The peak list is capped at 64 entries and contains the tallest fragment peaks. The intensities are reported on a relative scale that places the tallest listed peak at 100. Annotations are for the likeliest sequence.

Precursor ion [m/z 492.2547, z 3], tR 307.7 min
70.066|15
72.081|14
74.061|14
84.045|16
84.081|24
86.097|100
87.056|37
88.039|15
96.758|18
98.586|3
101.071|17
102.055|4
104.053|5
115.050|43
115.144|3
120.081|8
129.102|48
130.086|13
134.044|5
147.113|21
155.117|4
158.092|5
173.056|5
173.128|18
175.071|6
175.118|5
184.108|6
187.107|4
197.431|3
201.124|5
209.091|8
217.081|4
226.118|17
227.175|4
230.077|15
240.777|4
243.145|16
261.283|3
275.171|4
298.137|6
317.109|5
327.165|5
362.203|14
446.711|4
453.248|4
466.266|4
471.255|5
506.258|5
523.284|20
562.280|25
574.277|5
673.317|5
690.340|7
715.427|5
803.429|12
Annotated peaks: {"y1+ +K": 147.113, "y1++": 74.061, "y3+ +GA": 275.171, "y4+ +S": 362.203, "y6+ +AE": 562.280, "y7+ +Q": 690.340, "y8+ +L": 803.429, "y9++ +K": 466.266, "y10++ +N": 523.284, "b2+ +GG": 115.050, "b3+ +D": 230.077, "b4+ +S": 317.109, "y1-H2O+": 129.102, "y1-NH3+": 130.086, "y2-NH3+": 201.124, "y7-NH3+": 673.317, "a2+": 87.056, "internal-GD": 173.056, "internal-ES": 217.081, "internal-NK": 243.145, "immonium E-H2O": 84.045, "immonium K-NH3": 84.081, "immonium L/I": 86.097, "immonium D": 88.039, "immonium Q": 101.071, "immonium E": 102.055}
Peptide: GGDSINKLQAESGAK
Probability correct: 99%
Modifications: none
Chemical formula: C60H103N19O24
Theoretical neutral mass: 1473.7423 Da
Error: -0.0 ppm
Intensity explained: 72%
Bond coverage: 11 of 14
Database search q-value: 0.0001
Residues whose order the peaks leave open: A10-E11, G13-A14

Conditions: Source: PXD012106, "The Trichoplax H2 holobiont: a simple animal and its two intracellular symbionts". Derived from Trichoplax sp. H2. Conditions of this sample: material: whole animals. The peptides come from proteins digested with trypsin. Peptides were fragmented with HCD and the spectra were recorded on Q Exactive.